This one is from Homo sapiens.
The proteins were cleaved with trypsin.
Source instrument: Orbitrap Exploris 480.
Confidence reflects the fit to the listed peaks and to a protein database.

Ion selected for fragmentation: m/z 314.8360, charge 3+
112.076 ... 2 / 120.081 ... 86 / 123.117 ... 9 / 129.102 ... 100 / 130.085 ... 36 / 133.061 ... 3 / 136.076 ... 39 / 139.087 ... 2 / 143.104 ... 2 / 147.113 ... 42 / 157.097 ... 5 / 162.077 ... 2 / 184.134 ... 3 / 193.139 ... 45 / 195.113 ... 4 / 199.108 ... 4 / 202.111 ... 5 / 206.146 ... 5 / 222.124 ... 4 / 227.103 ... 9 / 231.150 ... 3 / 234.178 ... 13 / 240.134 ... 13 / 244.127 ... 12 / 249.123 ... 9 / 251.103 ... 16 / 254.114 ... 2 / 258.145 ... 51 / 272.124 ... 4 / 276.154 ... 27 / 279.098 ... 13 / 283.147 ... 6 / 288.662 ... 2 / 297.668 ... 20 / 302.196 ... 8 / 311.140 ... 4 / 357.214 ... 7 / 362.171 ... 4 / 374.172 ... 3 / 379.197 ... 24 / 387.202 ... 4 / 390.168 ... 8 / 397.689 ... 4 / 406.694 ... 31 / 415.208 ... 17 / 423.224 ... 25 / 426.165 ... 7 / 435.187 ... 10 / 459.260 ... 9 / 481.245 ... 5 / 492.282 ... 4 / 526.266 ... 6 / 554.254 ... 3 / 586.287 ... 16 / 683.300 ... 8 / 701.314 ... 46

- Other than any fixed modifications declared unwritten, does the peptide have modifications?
  Nope.

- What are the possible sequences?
  IKDYFEK
Confidence in the match: almost certain

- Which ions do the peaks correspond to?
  {"120.081": "immonium F", "129.102": "y1-18", "130.085": "y1-17", "136.076": "immonium Y", "147.113": "y1", "251.103": "int. DY-28", "258.145": "y2-18", "276.154": "y2", "279.098": "int. DY", "283.147": "int. YF-28", "311.140": "int. YF", "357.214": "b3", "406.694": "y6-17^2", "415.208": "y6^2", "423.224": "y3", "426.165": "int. DYF", "586.287": "y4", "683.300": "y5-18", "701.314": "y5"}

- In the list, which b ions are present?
  b3.

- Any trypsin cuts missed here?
  1 skipped, after K2.

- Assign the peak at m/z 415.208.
  The ion at m/z 415.208 is y6^2, corresponding to the last 6 residues (KDYFEK), charge 2+.